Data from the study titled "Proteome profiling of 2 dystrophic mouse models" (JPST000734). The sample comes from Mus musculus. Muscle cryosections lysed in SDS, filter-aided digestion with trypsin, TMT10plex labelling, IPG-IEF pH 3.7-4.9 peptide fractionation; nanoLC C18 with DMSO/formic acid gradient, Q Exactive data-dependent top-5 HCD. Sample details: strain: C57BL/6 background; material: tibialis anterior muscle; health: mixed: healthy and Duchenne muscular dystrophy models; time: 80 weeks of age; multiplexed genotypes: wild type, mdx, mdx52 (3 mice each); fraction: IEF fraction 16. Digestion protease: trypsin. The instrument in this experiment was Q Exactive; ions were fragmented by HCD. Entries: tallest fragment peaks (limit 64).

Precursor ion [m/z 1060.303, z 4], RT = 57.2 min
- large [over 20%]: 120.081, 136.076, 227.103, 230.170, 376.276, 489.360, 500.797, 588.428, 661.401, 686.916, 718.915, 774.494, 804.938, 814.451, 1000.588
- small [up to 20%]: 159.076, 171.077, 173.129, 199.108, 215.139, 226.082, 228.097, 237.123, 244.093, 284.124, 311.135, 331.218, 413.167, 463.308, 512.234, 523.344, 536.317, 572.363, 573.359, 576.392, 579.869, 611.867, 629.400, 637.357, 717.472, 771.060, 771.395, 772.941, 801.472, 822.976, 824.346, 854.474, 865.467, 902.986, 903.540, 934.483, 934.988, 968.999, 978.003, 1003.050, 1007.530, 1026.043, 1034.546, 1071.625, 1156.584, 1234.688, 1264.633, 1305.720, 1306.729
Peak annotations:
376.276	y1
489.360	y2
1000.588	y7
230.170	whole tag
120.081	imm F
588.428	y3
774.494	y5
227.103	internal-PE
500.797	y7++
661.401	b7++
136.076	imm Y
804.938	b10++
718.915	b8++
199.108	internal-PE-CO
854.474	b11++
413.167	internal-PEGE
611.867	b6++
284.124	internal-PEG
934.988	b12++ isotope
801.472	b5-CH4SO
1071.625	y8
244.093	internal-NE
968.999	b13-H2O++
226.082	internal-NE-H2O
978.003	b13++
159.076	internal-TG
1034.546	b14++
865.467	b5
1264.633	b18-NH3++
536.317	y8++
903.540	y6
934.483	b12++
573.359	b3-CH4SO
637.357	b3
717.472	y4
1234.688	y9
572.363	internal-DK[+229.1629]V
215.139	internal-IT
512.234	internal-PEGEV
Proposed peptide: [+229.1629]-M[+15.9949]FIIDK[+229.1629]VDGDVC[+57.0215]SLNEFSITGSTYAPEGEVLK[+229.1629]
Confidence in the match: 99%
PTMs: a TMT 6/10/11-plex tag on the N-terminus, oxidation on M1, a TMT 6/10/11-plex tag on K6, carbamidomethylation on C12 and a TMT 6/10/11-plex tag on K32 | Elemental formula: C180[13C]12H304N39[15N]3O60S2 | Backbone bonds with an ion: 19 of 31 | Protein's organism: Mus musculus